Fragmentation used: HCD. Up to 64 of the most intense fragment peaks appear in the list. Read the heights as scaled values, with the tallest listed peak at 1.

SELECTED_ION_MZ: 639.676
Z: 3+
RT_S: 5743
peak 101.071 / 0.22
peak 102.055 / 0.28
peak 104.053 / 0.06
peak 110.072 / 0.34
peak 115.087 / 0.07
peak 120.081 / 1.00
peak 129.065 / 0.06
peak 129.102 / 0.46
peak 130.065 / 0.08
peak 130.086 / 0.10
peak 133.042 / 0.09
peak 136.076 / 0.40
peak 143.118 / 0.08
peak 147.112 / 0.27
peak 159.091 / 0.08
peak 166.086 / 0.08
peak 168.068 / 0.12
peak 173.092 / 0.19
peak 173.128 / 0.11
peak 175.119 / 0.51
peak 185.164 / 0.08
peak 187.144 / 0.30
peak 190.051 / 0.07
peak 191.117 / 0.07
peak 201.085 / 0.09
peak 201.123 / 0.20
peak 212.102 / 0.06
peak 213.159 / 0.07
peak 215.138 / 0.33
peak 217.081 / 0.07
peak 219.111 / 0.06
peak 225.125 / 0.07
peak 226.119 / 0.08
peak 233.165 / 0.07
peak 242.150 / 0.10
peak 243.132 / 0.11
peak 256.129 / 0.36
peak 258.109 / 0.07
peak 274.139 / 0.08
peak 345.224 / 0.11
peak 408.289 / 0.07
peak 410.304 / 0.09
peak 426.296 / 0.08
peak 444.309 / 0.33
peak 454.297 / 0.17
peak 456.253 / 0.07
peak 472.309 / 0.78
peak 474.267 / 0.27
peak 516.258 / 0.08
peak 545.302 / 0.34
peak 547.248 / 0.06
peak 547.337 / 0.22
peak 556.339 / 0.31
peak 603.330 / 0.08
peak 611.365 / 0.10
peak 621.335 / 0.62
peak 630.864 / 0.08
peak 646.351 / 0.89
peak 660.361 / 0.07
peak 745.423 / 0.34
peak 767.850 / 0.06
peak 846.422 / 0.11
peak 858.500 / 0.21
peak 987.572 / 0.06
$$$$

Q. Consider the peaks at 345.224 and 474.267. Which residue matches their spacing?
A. The distance between the peaks is 129.043, which fits the residue mass of glutamate (E), 129.043.

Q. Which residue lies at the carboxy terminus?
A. R, arginine.

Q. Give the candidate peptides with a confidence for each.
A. SSVLELTEAELVTAEAVR [confident]

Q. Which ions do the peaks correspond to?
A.
- immonium E, 102.055
- y1, 175.119
- b3-H2O, 256.129
- b3, 274.139
- y3, 345.224
- y4-H2O, 456.253
- y4, 474.267
- y5, 545.302
- y6, 646.351
- y7, 745.423
- y8, 858.500